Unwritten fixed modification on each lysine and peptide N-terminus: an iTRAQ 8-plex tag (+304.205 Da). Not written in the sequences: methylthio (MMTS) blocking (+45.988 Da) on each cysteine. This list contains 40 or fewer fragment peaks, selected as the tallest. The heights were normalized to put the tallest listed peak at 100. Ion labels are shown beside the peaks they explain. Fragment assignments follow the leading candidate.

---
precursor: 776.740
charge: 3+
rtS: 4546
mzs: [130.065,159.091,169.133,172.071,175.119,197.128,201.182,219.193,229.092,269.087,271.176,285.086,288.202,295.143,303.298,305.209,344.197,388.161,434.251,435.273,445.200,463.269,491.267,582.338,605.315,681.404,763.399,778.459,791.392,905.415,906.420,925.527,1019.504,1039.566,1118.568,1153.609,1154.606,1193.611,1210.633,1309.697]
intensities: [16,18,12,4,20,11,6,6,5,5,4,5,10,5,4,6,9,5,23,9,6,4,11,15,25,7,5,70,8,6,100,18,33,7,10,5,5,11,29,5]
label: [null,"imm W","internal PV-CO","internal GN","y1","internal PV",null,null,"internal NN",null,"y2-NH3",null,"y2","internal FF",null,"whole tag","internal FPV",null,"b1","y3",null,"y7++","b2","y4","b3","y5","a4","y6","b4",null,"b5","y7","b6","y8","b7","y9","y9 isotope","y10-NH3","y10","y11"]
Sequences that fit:
#1 EGNWDLVGNNFPVFFIR (0.99)
Chemical formula: C103[13C]7H158N27[15N]O28
Monoisotopic mass: 2327.2006 Da
Backbone bonds with an ion: 16 of 16
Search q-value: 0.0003
Neutral mass: 2327.198 Da
Order taken from the database: none

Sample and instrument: The sample was obtained from Triticum aestivum. Recorded for this sample: strain: near-isogenic line pair qDSI.4B.1-8; material: flag leaf; time: 7 days after anthesis; fraction: 8. Proteins were digested with trypsin. Data acquired on Q Exactive HF.